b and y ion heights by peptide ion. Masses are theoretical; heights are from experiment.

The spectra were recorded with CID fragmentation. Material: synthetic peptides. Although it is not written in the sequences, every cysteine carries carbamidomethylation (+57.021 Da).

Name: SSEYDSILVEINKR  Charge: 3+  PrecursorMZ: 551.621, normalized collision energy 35
    mz 175.071 intens 4.0 b2
    mz 304.114 intens 2.0 b3
    mz 379.730 intens 2.0 y6++
    mz 436.272 intens 5.0 y7++
    mz 467.177 intens 1.0 b4
    mz 492.814 intens 2.0 y8++
    mz 530.341 intens 1.0 y4
    mz 536.330 intens 5.0 y9++
    mz 593.843 intens 13.0 y10++
    mz 659.383 intens 2.0 y5
    mz 675.375 intens 47.0 y11++
    mz 739.872 intens 100.0 b13++
    mz 758.452 intens 1.0 y6
    mz 783.412 intens 6.0 y13++

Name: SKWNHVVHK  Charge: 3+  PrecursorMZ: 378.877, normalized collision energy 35
    mz 147.113 intens 2.0 y1
    mz 216.134 intens 6.0 b2
    mz 241.658 intens 2.0 y4++
    mz 284.172 intens 2.0 y2
    mz 310.187 intens 2.0 y5++
    mz 327.161 intens 8.0 b5++
    mz 367.209 intens 100.0 y6++
    mz 383.240 intens 2.0 y3
    mz 402.214 intens 1.0 b3
    mz 426.230 intens 1.0 b7++
    mz 460.248 intens 12.0 y7++
    mz 482.309 intens 12.0 y4
    mz 494.759 intens 15.0 b8++
    mz 516.257 intens 2.0 b4
    mz 524.296 intens 2.0 y8++
    mz 653.315 intens 3.0 b5

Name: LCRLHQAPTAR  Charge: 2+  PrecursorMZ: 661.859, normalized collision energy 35
    mz 246.156 intens 10.0 y2
    mz 274.122 intens 16.0 b2
    mz 322.180 intens 2.0 y6++
    mz 340.687 intens 4.0 b5++
    mz 347.204 intens 3.0 y3
    mz 390.709 intens 6.0 y7++
    mz 404.716 intens 6.0 b6++
    mz 430.223 intens 45.0 b3
    mz 440.235 intens 9.0 b7++
    mz 444.257 intens 56.0 y4
    mz 447.251 intens 4.0 y8++
    mz 488.761 intens 4.0 b8++
    mz 515.294 intens 76.0 y5
    mz 525.302 intens 45.0 y9++
    mz 539.285 intens 11.0 b9++
    mz 543.307 intens 23.0 b4
    mz 574.803 intens 19.0 b10++
    mz 605.317 intens 16.0 y10++
    mz 643.352 intens 68.0 y6
    mz 680.366 intens 39.0 b5
    mz 780.411 intens 91.0 y7
    mz 808.425 intens 48.0 b6
    mz 879.462 intens 86.0 b7
    mz 893.495 intens 100.0 y8
    mz 1049.596 intens 3.0 y9
    mz 1077.562 intens 8.0 b9
    mz 1148.599 intens 55.0 b10

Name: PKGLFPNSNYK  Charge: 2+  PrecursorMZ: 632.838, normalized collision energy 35
    mz 226.155 intens 24.0 b2
    mz 283.176 intens 4.0 b3
    mz 310.176 intens 3.0 y2
    mz 313.151 intens 1.0 y5++
    mz 361.677 intens 2.0 y6++
    mz 396.261 intens 18.0 b4
    mz 424.219 intens 3.0 y3
    mz 491.753 intens 10.0 y8++
    mz 511.251 intens 8.0 y4
    mz 543.329 intens 55.0 b5
    mz 559.785 intens 4.0 b10++
    mz 584.311 intens 20.0 y10++
    mz 625.294 intens 22.0 y5
    mz 640.382 intens 1.0 b6
    mz 722.347 intens 100.0 y6
    mz 754.425 intens 3.0 b7
    mz 841.457 intens 4.0 b8
    mz 869.415 intens 72.0 y7
    mz 955.500 intens 7.0 b9
    mz 982.499 intens 8.0 y8
    mz 1039.521 intens 96.0 y9
    mz 1118.563 intens 13.0 b10
    mz 1167.616 intens 2.0 y10

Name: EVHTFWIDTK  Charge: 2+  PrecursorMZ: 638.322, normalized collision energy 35
    mz 248.160 intens 84.6 y2
    mz 363.187 intens 12.8 y3
    mz 366.177 intens 23.1 b3
    mz 405.213 intens 2.6 y6++
    mz 467.225 intens 12.8 b4
    mz 476.271 intens 12.8 y4
    mz 524.267 intens 100.0 y8++
    mz 565.269 intens 10.3 b9++
    mz 573.801 intens 41.0 y9++
    mz 614.293 intens 12.8 b5
    mz 662.351 intens 33.3 y5
    mz 800.373 intens 15.4 b6
    mz 809.419 intens 46.1 y6
    mz 910.467 intens 59.0 y7
    mz 913.457 intens 12.8 b7
    mz 1028.484 intens 82.0 b8
    mz 1047.526 intens 12.8 y8
    mz 1129.531 intens 5.1 b9

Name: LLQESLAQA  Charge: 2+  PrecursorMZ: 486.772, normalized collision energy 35
    mz 218.114 intens 24.5 y2
    mz 227.175 intens 7.6 b2
    mz 289.151 intens 60.4 y3
    mz 355.234 intens 22.6 b3
    mz 402.235 intens 30.2 y4
    mz 571.309 intens 30.2 b5
    mz 618.309 intens 15.1 y6
    mz 684.393 intens 100.0 b6
    mz 746.368 intens 7.6 y7
    mz 755.430 intens 52.9 b7
    mz 883.488 intens 20.8 b8

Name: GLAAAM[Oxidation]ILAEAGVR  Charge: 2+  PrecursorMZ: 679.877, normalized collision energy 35
    mz 242.150 intens 6.0 b3
    mz 274.187 intens 9.0 y2
    mz 313.187 intens 7.0 b4
    mz 331.209 intens 39.0 y3
    mz 384.224 intens 10.0 b5
    mz 402.246 intens 52.0 y4
    mz 414.751 intens 1.0 y8++
    mz 488.268 intens 4.0 y9++
    mz 523.787 intens 6.0 y10++
    mz 531.260 intens 77.0 b6
    mz 559.305 intens 8.0 y11++
    mz 594.824 intens 19.0 y12++
    mz 602.326 intens 100.0 y6
    mz 644.344 intens 46.0 b7
    mz 651.366 intens 7.0 y13++
    mz 715.410 intens 88.0 y7
    mz 757.428 intens 64.0 b8
    mz 828.465 intens 83.0 b9
    mz 957.507 intens 35.0 b10
    mz 975.529 intens 46.0 y9
    mz 1028.544 intens 43.0 b11
    mz 1046.566 intens 38.0 y10
    mz 1085.566 intens 11.0 b12
    mz 1117.603 intens 13.0 y11
    mz 1184.634 intens 21.0 b13
    mz 1188.641 intens 4.0 y12

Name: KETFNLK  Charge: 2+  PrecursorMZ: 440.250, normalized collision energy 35
    mz 147.113 intens 8.0 y1
    mz 258.145 intens 4.0 b2
    mz 260.197 intens 8.0 y2
    mz 261.158 intens 2.0 y4++
    mz 311.682 intens 1.0 y5++
    mz 359.193 intens 3.0 b3
    mz 374.240 intens 11.0 y3
    mz 376.203 intens 3.0 y6++
    mz 506.261 intens 1.0 b4
    mz 521.308 intens 5.0 y4
    mz 620.304 intens 6.0 b5
    mz 622.356 intens 58.0 y5
    mz 733.388 intens 20.0 b6
    mz 751.398 intens 100.0 y6

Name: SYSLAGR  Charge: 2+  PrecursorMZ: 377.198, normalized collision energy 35
    mz 175.119 intens 3.0 y1
    mz 232.140 intens 5.0 y2
    mz 251.103 intens 45.0 b2
    mz 252.150 intens 7.0 y5++
    mz 303.178 intens 12.0 y3
    mz 333.682 intens 1.0 y6++
    mz 338.135 intens 6.0 b3
    mz 416.262 intens 9.0 y4
    mz 451.219 intens 3.0 b4
    mz 503.294 intens 100.0 y5
    mz 522.256 intens 3.0 b5

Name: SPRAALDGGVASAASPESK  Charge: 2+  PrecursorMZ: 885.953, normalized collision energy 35
    mz 341.193 intens 2.0 b3
    mz 412.230 intens 2.0 b4
    mz 424.211 intens 3.0 y9++
    mz 460.240 intens 35.0 y4
    mz 483.267 intens 3.0 b5
    mz 502.256 intens 1.0 y11++
    mz 541.783 intens 2.0 b12++
    mz 547.272 intens 18.0 y5
    mz 577.302 intens 1.0 b13++
    mz 596.352 intens 6.0 b6
    mz 618.309 intens 11.0 y6
    mz 656.336 intens 1.0 b15++
    mz 689.346 intens 8.0 y7
    mz 711.378 intens 100.0 b7
    mz 768.400 intens 4.0 b8
    mz 769.384 intens 4.0 b17++
    mz 776.378 intens 14.0 y8
    mz 793.910 intens 19.0 y17++
    mz 812.900 intens 3.0 b18++
    mz 825.421 intens 4.0 b9
    mz 842.437 intens 4.0 y18++
    mz 847.416 intens 11.0 y9
    mz 924.490 intens 10.0 b10
    mz 946.484 intens 2.0 y10
    mz 995.527 intens 18.0 b11
    mz 1003.505 intens 1.0 y11
    mz 1060.527 intens 76.0 y12
    mz 1082.559 intens 9.0 b12
    mz 1153.596 intens 16.0 b13
    mz 1175.554 intens 5.0 y13
    mz 1224.633 intens 31.0 b14
    mz 1288.638 intens 3.0 y14
    mz 1311.665 intens 53.0 b15
    mz 1359.675 intens 2.0 y15
    mz 1430.712 intens 4.0 y16
    mz 1537.760 intens 14.0 b17
    mz 1624.792 intens 2.0 b18